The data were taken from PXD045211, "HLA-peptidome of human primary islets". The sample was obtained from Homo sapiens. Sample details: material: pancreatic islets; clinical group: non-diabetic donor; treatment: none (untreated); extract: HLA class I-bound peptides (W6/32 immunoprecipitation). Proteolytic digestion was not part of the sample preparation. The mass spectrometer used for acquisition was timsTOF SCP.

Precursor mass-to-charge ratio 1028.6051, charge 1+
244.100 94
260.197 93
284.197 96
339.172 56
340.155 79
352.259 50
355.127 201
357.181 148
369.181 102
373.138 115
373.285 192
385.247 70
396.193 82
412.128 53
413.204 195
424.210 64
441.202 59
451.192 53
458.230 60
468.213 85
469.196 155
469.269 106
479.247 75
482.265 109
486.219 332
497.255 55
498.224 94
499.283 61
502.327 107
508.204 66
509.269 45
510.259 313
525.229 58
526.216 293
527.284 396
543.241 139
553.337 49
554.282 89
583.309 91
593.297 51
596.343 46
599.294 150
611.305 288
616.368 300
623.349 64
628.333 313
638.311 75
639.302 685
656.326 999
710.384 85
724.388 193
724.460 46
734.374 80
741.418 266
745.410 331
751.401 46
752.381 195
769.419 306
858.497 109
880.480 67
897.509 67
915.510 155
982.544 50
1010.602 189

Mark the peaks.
{"y2+ +KL": 260.20, "y3+ +L": 373.29, "y4+ +E": 502.33, "y5+ +N": 616.37, "y6+ +E": 745.41, "y7+ +L": 858.50, "b3+ +GLL": 284.20, "b5+ +EN": 527.28, "b6+ +E": 656.33, "b7+ +L": 769.42, "b8+ +K": 897.51, "b5-H2O+": 509.27, "b5-NH3+": 510.26, "b6-H2O+": 638.31, "b6-NH3+": 639.30, "b7-H2O+": 751.40, "b7-NH3+": 752.38, "b8-NH3+": 880.48, "a5+": 499.28, "a6+": 628.33, "a7+": 741.42, "parent-H2O+": 1010.60, "internal-LEN-H2O": 339.17, "internal-ENE-H2O": 355.13, "internal-LEN": 357.18, "internal-ENE": 373.14, "internal-LENE": 486.22}

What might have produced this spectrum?
GLLENELKL (99%)

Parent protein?
LIM and cysteine-rich domains protein 1 (LMCD1, Q9NZU5), residues 173 to 181.